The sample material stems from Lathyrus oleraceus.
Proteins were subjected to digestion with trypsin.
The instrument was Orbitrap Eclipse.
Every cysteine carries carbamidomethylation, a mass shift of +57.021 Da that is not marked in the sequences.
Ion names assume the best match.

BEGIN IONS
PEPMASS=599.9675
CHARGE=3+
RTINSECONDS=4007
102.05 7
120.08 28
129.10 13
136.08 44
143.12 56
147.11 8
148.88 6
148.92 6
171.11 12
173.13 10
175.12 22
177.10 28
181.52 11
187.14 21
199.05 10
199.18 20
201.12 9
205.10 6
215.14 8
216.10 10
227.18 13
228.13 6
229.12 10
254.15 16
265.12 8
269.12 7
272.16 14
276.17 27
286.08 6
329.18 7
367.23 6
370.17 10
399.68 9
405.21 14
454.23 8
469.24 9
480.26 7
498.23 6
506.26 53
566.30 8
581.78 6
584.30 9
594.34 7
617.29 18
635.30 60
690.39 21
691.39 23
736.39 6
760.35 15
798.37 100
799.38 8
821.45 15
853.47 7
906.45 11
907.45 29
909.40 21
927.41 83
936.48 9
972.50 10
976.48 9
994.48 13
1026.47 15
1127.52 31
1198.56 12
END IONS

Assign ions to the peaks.
| m/z | ion |
|---|---|
| 175.12 | y1 +R |
| 276.17 | y2 +T |
| 405.21 | y3 +E |
| 506.26 | y4 +T |
| 635.30 | y5 +E |
| 798.37 | y6 +Y |
| 399.68 | y6²⁺ |
| 927.41 | y7 +E |
| 1026.47 | y8 +V |
| 1127.52 | y9 +T |
| 1198.56 | y10 +A |
| 171.11 | b2 +GI |
| 272.16 | b3 +T |
| 617.29 | y5-H2O |
| 909.40 | y7-H2O |
| 254.15 | b3-H2O |
| 367.23 | b4-H2O |
| 853.47 | b9-H2O |
| 143.12 | a2 |
| 173.13 | internal-TV-CO |
| 187.14 | internal-IT-CO |
| 201.12 | internal-TV |
| 215.14 | internal-IT |
| 216.10 | internal-NT |
| 228.13 | internal-IN |
| 229.12 | internal-VE |
| 329.18 | internal-TIN |
| 102.05 | immonium E |
| 136.08 | immonium Y |

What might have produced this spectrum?
GITINTATVEYETETR (confidence 99%)

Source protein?
Elongation factor Tu, chloroplastic (tufA, O24310, Pisum sativum), residues 139 to 154 (other genes whose proteins hold it: 1).

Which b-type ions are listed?
b2 and b3.

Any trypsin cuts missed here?
Missed cleavages: none.